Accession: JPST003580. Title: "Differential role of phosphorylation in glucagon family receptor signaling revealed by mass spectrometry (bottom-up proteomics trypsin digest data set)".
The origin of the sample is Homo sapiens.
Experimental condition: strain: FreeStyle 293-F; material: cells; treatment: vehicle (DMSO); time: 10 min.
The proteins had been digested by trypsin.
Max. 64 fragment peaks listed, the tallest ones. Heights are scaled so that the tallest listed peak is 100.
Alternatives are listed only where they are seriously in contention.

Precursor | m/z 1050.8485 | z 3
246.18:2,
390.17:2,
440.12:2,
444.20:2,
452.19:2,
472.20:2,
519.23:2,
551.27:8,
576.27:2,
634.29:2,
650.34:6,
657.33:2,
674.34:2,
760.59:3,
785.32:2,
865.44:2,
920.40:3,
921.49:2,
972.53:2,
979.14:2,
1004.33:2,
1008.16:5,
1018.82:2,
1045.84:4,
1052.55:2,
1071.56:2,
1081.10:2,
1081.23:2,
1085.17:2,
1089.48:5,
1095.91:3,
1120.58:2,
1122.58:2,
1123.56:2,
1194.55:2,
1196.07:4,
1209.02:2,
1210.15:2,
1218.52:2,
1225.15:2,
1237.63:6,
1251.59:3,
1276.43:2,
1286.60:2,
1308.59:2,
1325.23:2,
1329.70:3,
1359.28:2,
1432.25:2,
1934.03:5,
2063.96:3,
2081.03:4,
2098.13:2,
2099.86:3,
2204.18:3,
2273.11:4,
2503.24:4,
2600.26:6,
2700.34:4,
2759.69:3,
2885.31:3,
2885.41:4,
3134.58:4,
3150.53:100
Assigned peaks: 1089.48 -> y9, 1218.52 -> y10 +E, 2273.11 -> y20, 1194.55 -> y21++ +D, 2600.26 -> y23 +VL, 2885.41 -> y25 +WV, 1008.16 -> y26+++ +H, 452.19 -> b4, 551.27 -> b5 +V, 650.34 -> b6 +V, 1120.58 -> b10, 674.34 -> b12++ +NL, 1329.70 -> b12-H2O, 3150.53 -> p
Best candidate: AGHWVVLDELNLASQSVLEGLNAC[+57.0215]FDHR, very likely
Modifications: carbamidomethylation on C24; Formula: C138H212N40O43S; Monoisotopic mass: 3149.5353 Da; Mass error: -3.7 ppm; Intensity explained: 55%; Backbone bonds with an ion: 11 of 27; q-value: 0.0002; Protein: Midasin (MDN1, Q9NU22); Organism: Homo sapiens; Observed mass: 3149.524 Da; Order taken from the database: A1-G2, E9-L10, N11-L12, A13-L18, G20-R28